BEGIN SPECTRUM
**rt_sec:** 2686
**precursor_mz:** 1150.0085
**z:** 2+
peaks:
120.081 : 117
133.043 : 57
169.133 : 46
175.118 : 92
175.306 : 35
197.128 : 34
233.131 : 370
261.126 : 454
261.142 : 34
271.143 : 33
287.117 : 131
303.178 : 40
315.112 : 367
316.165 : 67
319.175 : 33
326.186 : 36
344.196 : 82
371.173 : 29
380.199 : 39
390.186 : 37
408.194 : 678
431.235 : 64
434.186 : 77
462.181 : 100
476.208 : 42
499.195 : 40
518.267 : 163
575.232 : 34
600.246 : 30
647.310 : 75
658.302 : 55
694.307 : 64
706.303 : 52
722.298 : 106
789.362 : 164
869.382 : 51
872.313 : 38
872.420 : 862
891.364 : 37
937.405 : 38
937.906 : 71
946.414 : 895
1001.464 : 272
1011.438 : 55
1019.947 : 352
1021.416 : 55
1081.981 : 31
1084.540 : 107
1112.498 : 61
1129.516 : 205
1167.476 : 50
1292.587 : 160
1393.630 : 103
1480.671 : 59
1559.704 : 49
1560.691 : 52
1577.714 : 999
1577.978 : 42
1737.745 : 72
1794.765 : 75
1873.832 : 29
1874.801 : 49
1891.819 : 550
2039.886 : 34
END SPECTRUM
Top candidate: M(+15.99)IFPGC(+57.02)PSTYQEPQESQQR (almost certain, 99%)
Molecular formula: C97H147N27O34S2 | Share of listed intensity explained: 89% | Cleavages seen: 16 of 18 | Protein: Glycinin G2 (GY2, P04405) | Residues: 99-117 | Residues the ladder does not order: M1-I2, P13-Q14
Matched peaks:
175.12,y1
303.18,y2
431.24,y3
518.27,y4
647.31,y5
872.42,y7
1001.46,y8
1129.52,y9
1292.59,y10
1393.63,y11
1480.67,y12
1577.71,y13
789.36,y13^2
1737.75,y14
869.38,y14^2
1794.77,y15
1891.82,y16
946.41,y16^2
1019.95,y17^2
261.13,b2
408.19,b3
722.30,b6
1112.50,y9-NH3
1559.70,y13-H2O
1560.69,y13-NH3
1874.80,y16-NH3
937.41,y16-H2O^2
937.91,y16-NH3^2
1011.44,y17-NH3^2
197.13,b2-CH4SO
344.20,b3-CH4SO
390.19,b3-H2O
658.30,b6-CH4SO
233.13,a2
380.20,a3
694.31,a6
315.11,int PGC(+57.02)
462.18,int FPGC(+57.02)
499.20,int PGC(+57.02)PS
600.25,int PGC(+57.02)PST
706.30,int PSTYQE
120.08,immonium F
133.04,immonium C(cam)

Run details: Experimental condition: organism: Glycine max; material: soybean protein isolate; extract: alkaline extraction, acid precipitation, soluble at pH 7.2, ultrafiltration 3 kDa. Proteins were digested with trypsin. Precursors were fragmented using HCD; instrument: Orbitrap Exploris 480.